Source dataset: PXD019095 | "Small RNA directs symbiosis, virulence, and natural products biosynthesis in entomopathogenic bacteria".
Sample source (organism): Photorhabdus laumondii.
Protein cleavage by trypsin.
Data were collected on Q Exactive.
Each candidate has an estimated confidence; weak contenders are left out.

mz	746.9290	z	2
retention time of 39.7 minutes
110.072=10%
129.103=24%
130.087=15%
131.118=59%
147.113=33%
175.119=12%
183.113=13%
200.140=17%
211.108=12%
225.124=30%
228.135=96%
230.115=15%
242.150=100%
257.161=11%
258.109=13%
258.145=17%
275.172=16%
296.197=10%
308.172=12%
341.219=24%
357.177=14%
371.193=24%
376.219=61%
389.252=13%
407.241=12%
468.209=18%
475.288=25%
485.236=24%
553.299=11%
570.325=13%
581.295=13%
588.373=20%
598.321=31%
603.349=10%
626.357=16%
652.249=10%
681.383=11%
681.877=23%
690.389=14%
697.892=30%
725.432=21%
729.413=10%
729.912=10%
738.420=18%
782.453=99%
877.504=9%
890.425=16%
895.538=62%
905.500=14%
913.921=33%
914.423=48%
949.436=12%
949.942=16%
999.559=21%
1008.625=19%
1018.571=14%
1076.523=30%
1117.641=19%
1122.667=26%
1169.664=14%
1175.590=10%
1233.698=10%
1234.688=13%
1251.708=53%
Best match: LQENLIGHLVTQK, 99%
Modifications: none; Monoisotopic mass: 1491.8409 Da; Intensity explained: 72%; Cleavages seen: 12 of 12; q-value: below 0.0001; Protein's organism: Photorhabdus laumondii; Observed mass: 1491.843 Da; Residues the ladder does not order: none
Peak identities: 147.113 y1; 275.172 y2; 376.219 y3; 475.288 y4; 588.373 y5; 725.432 y6; 782.453 y7; 895.538 y8; 1008.625 y9; 1122.667 y10; 1251.708 y11; 626.357 y11²⁺; 690.389 y12²⁺; 242.150 b2; 371.193 b3; 485.236 b4; 598.321 b5; 1018.571 b9; 1117.641 b10; 129.103 y1-H2O; 130.087 y1-NH3; 257.161 y2-H2O; 258.145 y2-NH3; 1233.698 y11-H2O; 1234.688 y11-NH3; 681.383 y12-H2O²⁺; 681.877 y12-NH3²⁺; 225.124 b2-NH3; 468.209 b4-NH3; 581.295 b5-NH3; 570.325 a5; 738.420 precursor-NH3²⁺; 200.140 internal-NL-CO; 228.135 internal-NL; 230.115 internal-TQ; 258.109 internal-QE; 308.172 internal-IGH; 341.219 internal-NLI; 357.177 internal-ENL; 407.241 internal-GHLV; 110.072 Imm-H